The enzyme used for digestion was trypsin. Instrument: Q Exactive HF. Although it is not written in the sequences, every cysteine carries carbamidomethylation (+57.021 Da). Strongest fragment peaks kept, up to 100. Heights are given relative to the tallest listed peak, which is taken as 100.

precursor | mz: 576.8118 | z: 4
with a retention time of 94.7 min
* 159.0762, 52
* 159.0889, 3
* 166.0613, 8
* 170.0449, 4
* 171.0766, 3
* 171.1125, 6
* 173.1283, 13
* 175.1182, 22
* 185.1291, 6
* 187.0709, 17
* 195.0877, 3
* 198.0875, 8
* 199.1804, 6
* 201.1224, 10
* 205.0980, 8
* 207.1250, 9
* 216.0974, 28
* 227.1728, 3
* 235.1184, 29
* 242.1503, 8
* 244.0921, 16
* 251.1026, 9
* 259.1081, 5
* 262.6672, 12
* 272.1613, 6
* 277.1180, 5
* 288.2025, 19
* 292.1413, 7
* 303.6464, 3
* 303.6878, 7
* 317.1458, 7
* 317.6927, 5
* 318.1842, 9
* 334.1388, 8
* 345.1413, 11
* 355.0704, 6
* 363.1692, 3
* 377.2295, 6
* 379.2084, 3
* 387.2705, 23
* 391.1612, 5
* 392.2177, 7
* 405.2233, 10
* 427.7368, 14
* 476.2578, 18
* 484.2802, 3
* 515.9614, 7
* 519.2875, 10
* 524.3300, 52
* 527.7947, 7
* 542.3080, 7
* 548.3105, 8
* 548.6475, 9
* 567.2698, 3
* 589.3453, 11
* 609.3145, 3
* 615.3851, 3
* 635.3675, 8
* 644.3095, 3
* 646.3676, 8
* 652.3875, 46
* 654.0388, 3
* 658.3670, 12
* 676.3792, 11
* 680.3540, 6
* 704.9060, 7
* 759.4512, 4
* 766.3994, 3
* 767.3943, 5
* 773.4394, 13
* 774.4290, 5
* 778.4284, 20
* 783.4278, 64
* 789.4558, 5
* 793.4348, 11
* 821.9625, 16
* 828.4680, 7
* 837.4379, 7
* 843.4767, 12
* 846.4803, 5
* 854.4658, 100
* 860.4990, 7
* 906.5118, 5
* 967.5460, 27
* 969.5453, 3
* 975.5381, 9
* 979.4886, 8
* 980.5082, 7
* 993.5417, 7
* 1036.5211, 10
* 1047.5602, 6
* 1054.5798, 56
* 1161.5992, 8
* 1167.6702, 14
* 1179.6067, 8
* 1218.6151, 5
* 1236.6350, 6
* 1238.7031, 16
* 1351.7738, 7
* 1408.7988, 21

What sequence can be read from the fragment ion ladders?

Neutral precursor mass: 2303.218 Da, from m/z 576.8118 at charge 4+.

y ions: C-terminus first, starting mass water plus a proton (19.018):
y1 175.1182: +156.1004 = R
y2 288.2025: +113.0843 = L/I
y3 387.2705: +99.0680 = V
y4 524.3300: +137.0595 = H
y5 652.3875: +128.0575 = Q
y6 783.4278: +131.0403 = M
y7 854.4658: +71.0380 = A
y8 967.5460: +113.0802 = L/I
y9 1054.5798: +87.0338 = S
y10 1167.6702: +113.0904 = L/I
y11 1238.7031: +71.0329 = A
y12 1351.7738: +113.0707 = L/I
y13 1408.7988: +57.0250 = G
MH+ exceeds the last y ion by 895.43, corresponding to unidentified residues

b-ion series, N-terminus onward, starting at 1.007 (a proton):
b2 159.0762: +158.0689 = a gap, perhaps A + S, or G + T
b3 216.0974: +57.0212 = G
b4 345.1413: +129.0439 = E

Joining the ladders at b 345.1413 and y 1408.7988: 551.29 = unidentified residues

The steps fix <158.0689>GE<551.29>GLALSLAMQHVLR, where a mass stands for residues that they leave open. L is written for L/I.

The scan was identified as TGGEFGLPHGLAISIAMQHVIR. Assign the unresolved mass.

TG accounts for the 158.0689 gap (calc. 158.069).
FGLPH accounts for the 551.29 gap (calc. 551.286).
Whole peptide: calculated 2303.221 Da, measured 2303.218.

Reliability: near certain
Annotation:
- 159.0762: b2
- 171.1125: int. GL
- 173.1283: int. IS-28
- 175.1182: y1
- 185.1291: int. LA
- 187.0709: int. GE
- 195.0877: int. HG
- 198.0875: b3-18
- 201.1224: int. IS
- 205.0980: int. FG
- 207.1250: int. PH-28
- 216.0974: b3
- 235.1184: int. PH
- 242.1503: int. GLA
- 244.0921: int. GGE
- 259.1081: int. EF-18
- 262.6672: y4^2+
- 272.1613: int. AIS
- 277.1180: int. EF
- 288.2025: y2
- 292.1413: int. PHG
- 317.1458: a4
- 318.1842: y5-17^2+
- 334.1388: int. GEF
- 345.1413: b4
- 379.2084: int. HGLA
- 387.2705: y3
- 391.1612: int. GGEF
- 392.2177: y6^2+
- 405.2233: int. GLPH
- 427.7368: y7^2+
- 476.2578: int. PHGLA
- 484.2802: y8^2+
- 515.9614: y14^3+
- 524.3300: y4
- 527.7947: y9^2+
- 548.3105: y15^3+
- 548.6475: y15^3+ isotope
- 589.3453: int. PHGLAI
- 635.3675: y5-17
- 644.3095: b7-18
- 652.3875: y5
- 654.0388: y18^3+
- 704.9060: y13^2+
- 766.3994: y6-17
- 773.4394: y14^2+
- 783.4278: y6
- 821.9625: y15^2+
- 837.4379: y7-17
- 854.4658: y7
- 967.5460: y8
- 1054.5798: y9
- 1167.6702: y10
- 1238.7031: y11
- 1351.7738: y12
- 1408.7988: y13